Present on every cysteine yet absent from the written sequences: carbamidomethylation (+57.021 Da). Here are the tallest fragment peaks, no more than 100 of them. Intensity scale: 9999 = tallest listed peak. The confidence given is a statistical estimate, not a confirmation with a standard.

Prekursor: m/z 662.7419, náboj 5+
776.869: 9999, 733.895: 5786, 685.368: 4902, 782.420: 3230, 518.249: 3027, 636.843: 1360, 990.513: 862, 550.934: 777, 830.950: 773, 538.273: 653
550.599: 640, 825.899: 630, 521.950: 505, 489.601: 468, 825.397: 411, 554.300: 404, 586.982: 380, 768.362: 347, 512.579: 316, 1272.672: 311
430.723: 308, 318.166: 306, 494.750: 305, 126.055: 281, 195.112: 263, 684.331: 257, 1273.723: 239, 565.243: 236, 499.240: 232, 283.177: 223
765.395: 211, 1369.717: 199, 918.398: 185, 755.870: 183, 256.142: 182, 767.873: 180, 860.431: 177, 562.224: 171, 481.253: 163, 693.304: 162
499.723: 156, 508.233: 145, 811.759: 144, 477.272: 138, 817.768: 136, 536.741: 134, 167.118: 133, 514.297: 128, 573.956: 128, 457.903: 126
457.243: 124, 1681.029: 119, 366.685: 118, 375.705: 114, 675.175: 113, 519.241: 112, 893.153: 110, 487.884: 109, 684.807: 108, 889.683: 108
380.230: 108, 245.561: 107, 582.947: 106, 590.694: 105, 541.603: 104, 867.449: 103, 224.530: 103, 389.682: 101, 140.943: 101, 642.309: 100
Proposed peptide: (+42.01)-GRPQGPPQQGGHQQGPPPPPPGKPQGPPPQGGR
Reliability: 0.99
Modifications: acetylation on the N-terminus | Matched intensity: 88% | Backbone bonds with an ion: 16 of 32 | Organism: Homo sapiens
Explained peaks: 167.118 is int PP-28, 195.112 is int PP, 256.142 is b2, 283.177 is int PGK, 318.166 is b6^2, 380.230 is int PPGK, 430.723 is b8^2, 457.243 is y14^3, 481.253 is b4, 489.601 is y15^3, 494.750 is b9^2, 499.240 is b14^3, 518.249 is b15^3, 521.950 is y16^3, 538.273 is b5, 550.599 is b16^3, 550.934 is b16^3 iso1, 554.300 is y17^3, 582.947 is b17^3, 636.843 is y13^2, 684.331 is b13^2, 685.368 is y14^2, 733.895 is y15^2, 765.395 is y8, 767.873 is b15-18^2, 768.362 is b15-17^2, 776.869 is b15^2, 782.420 is y16^2, 825.397 is b16^2, 825.899 is b16^2 iso1, 830.950 is y17^2, 860.431 is b8, 990.513 is y10, 1272.672 is y13, 1369.717 is y14

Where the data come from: Sampled organism(s): Homo sapiens. Enzyme: trypsin. For these spectra the fragmentation method was HCD.